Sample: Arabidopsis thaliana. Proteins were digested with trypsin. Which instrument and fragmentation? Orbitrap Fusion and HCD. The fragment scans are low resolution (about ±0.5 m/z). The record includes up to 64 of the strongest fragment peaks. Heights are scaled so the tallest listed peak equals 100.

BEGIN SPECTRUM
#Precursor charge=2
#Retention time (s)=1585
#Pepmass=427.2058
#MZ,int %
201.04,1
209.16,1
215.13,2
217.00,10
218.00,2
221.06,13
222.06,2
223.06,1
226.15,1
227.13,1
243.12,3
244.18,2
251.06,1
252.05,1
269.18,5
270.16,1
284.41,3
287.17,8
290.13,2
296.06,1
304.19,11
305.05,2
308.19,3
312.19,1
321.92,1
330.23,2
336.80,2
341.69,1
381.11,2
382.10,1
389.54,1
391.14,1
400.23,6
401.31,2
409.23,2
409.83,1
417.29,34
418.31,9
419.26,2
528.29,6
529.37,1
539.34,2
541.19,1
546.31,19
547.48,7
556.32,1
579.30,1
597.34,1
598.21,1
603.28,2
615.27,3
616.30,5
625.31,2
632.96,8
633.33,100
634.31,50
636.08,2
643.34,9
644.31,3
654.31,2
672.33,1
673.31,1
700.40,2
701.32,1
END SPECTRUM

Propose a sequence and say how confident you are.
GYSEIER
How sure: very strong

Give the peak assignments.
- b2, 221.06
- y2-NH3, 287.17
- b3-H2O, 290.13
- y2, 304.19
- b3, 308.19
- y3-NH3, 400.23
- y3-NH3 M+1, 401.31
- y3, 417.29
- y4-H2O, 528.29
- y4-H2O M+1, 529.37
- y4, 546.31
- y4 M+1, 547.48
- y5-H2O, 615.27
- y5-NH3, 616.30
- y5, 633.33
- y5 M+1, 634.31